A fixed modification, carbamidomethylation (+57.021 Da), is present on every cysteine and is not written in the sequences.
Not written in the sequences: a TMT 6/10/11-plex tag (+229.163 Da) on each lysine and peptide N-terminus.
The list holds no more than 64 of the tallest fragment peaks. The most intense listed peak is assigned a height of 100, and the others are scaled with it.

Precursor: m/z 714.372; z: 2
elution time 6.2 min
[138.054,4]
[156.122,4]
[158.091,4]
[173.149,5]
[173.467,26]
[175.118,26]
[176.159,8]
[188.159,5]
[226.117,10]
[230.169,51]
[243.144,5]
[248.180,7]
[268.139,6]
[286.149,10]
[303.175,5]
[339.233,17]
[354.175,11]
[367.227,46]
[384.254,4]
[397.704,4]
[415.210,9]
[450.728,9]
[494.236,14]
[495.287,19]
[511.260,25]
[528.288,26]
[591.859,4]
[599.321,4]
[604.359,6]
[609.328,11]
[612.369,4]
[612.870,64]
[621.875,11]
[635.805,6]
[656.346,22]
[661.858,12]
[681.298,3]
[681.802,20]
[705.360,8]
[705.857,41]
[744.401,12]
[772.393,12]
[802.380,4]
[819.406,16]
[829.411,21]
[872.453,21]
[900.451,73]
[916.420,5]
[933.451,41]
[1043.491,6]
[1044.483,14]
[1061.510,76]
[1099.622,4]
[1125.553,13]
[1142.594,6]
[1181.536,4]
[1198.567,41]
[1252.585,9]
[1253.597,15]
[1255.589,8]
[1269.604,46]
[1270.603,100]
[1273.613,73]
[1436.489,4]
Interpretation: HQNYGAPQQR 0.99
PTMs: only the fixed ones | Calculated monoisotopic mass: 1426.7268 Da | Matched intensity: 55% | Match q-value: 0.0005 | Protein match: ATP-dependent RNA helicase DHH1 (CTHT_0018310, G0S2S5) | Position in protein: 537-546 | Taxon: Chaetomium thermophilum | Measured neutral mass: 1426.729 Da | Order not shown by the fragments: P7-Q8
Assignments:
* 158.09 = y1-NH3
* 175.12 = y1
* 226.12 = int PQ
* 230.17 = cleaved tag
* 286.15 = y2-NH3
* 303.18 = y2
* 339.23 = a1
* 354.18 = int PQQ
* 367.23 = b1
* 415.21 = b5++
* 450.73 = b6++
* 495.29 = b2
* 511.26 = y4-NH3
* 528.29 = y4
* 599.32 = y5
* 609.33 = b3
* 656.35 = y6
* 705.36 = precursor-H2O++
* 705.86 = precursor-NH3++
* 744.40 = a4
* 772.39 = b4
* 802.38 = y7-NH3
* 819.41 = y7
* 829.41 = b5
* 872.45 = a6
* 900.45 = b6
* 916.42 = y8-NH3
* 933.45 = y8
* 1044.48 = y9-NH3
* 1061.51 = y9
* 1125.55 = b8

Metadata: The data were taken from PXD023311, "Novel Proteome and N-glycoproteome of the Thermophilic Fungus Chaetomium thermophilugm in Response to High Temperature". Sample origin: Thermochaetoides thermophila. Sample details: strain: CGMCC 3.17990; material: mycelium; medium: CCM medium; time: 3 days growth; temperature: 30, 50 and 55 °C mixed in one TMT set; fraction: 5. Peptides were produced with trypsin as the protease. Instrument and fragmentation method: Q Exactive Plus, HCD.